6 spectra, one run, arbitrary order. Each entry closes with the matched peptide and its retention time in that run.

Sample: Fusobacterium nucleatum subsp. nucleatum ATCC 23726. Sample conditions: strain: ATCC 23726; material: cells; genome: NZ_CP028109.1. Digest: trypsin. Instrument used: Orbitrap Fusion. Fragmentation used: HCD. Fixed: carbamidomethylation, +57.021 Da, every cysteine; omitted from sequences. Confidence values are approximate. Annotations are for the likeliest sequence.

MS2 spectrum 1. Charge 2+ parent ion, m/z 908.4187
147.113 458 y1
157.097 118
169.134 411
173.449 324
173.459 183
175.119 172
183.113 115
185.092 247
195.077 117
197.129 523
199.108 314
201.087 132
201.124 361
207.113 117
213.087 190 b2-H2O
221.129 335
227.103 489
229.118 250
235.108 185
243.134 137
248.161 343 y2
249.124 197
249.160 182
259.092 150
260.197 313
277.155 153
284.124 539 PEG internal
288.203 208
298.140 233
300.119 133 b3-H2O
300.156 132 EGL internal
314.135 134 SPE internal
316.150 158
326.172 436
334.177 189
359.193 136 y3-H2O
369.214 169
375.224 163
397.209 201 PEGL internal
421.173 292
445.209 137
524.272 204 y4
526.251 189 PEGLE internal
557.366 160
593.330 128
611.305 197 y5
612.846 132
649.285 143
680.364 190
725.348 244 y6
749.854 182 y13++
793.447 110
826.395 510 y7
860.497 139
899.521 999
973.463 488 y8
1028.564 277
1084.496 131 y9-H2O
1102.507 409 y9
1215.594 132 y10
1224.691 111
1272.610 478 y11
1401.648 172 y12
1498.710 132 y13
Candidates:
- ETSPEGLEFTNSFETK | 99%
RT (min): 84.5

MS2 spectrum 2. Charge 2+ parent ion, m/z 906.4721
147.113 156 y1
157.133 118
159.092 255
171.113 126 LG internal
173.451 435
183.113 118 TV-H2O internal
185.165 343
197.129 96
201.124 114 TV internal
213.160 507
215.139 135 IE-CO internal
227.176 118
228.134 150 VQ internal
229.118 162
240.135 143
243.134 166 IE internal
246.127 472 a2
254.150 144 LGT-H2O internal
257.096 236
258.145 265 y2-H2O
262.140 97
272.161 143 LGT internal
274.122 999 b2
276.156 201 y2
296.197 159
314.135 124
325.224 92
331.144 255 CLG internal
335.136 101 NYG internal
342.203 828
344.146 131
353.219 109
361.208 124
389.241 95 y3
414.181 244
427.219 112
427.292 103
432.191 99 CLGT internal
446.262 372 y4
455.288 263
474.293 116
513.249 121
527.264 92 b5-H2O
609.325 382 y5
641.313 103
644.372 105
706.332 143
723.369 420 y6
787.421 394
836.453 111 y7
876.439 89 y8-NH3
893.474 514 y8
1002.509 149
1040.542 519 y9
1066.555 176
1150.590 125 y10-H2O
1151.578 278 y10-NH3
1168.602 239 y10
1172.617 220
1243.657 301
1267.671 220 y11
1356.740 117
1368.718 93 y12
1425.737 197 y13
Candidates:
- LCLGTVQFGLNYGIEK | 99%
RT (min): 107.1

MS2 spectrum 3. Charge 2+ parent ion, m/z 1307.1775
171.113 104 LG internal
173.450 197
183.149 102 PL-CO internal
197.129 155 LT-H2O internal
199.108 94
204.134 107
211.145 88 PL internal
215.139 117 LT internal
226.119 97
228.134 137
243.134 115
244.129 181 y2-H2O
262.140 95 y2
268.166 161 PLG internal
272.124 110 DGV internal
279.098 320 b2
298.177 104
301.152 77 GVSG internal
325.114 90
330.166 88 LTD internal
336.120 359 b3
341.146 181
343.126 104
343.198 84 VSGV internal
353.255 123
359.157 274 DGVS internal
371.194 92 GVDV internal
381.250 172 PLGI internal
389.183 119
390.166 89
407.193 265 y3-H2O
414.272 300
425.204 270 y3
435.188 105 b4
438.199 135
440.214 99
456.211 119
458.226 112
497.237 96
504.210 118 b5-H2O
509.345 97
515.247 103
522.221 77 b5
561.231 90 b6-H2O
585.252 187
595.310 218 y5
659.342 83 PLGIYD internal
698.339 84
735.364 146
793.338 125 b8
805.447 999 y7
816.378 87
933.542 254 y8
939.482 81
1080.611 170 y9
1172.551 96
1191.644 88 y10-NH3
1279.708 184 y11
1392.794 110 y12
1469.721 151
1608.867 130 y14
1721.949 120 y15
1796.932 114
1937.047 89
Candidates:
- YDGVSGVDVLTDLAQFKPLGIYDK | 99%
RT (min): 130.3

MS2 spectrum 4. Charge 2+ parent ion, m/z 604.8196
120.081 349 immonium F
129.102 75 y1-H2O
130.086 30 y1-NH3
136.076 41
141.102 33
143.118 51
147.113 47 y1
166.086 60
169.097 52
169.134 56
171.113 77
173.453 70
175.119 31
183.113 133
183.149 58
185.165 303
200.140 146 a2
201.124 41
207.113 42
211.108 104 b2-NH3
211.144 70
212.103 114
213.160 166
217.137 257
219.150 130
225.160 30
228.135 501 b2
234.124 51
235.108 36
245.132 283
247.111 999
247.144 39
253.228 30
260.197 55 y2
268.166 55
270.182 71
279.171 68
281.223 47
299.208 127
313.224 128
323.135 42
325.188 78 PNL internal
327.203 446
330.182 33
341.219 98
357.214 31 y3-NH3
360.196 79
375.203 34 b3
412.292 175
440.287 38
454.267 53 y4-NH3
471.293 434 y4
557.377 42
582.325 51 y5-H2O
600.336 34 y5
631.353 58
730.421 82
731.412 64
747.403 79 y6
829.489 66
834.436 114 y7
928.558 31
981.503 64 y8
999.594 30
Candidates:
- LNFSFEPNLK | 99%
RT (min): 93.7

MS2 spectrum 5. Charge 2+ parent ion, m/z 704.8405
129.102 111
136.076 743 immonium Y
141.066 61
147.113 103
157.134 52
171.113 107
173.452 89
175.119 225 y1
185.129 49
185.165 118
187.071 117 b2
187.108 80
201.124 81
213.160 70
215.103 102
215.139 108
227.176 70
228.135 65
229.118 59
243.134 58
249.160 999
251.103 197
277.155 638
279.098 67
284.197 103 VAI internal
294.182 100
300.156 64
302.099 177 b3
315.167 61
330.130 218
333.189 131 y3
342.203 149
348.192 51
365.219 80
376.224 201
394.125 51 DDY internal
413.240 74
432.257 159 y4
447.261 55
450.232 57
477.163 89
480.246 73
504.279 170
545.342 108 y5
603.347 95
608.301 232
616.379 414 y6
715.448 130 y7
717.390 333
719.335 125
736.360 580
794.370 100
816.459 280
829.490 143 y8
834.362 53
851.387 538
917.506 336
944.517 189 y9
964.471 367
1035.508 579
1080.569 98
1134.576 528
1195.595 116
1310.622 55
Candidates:
- ADDYDNVAIVGTR | 99%
Another precursor seems to contribute: VDDYTVNVTVER, charge 2, m/z 705.35; its peaks: b2 215.103, b3 330.130, y4 504.279, y5 603.347, y6 717.390, y7 816.459, y8 917.506, y9 1080.569, y10 1195.595, y11 1310.622
RT (min): 66.0

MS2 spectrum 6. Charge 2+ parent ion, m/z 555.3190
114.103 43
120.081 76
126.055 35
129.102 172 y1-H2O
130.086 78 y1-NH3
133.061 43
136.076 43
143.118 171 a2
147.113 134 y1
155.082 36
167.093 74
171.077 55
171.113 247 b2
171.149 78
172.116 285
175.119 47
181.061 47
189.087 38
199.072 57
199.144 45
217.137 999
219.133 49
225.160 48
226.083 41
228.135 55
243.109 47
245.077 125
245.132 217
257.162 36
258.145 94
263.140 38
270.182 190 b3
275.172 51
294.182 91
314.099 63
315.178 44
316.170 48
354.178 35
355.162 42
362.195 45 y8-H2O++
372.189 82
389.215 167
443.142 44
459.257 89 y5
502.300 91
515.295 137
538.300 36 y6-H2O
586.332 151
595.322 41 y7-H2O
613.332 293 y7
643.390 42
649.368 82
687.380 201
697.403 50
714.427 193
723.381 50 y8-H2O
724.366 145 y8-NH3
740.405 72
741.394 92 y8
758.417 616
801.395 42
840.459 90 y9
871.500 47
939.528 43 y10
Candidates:
- AVVVQGPPGTGK | 99%
RT (min): 46.0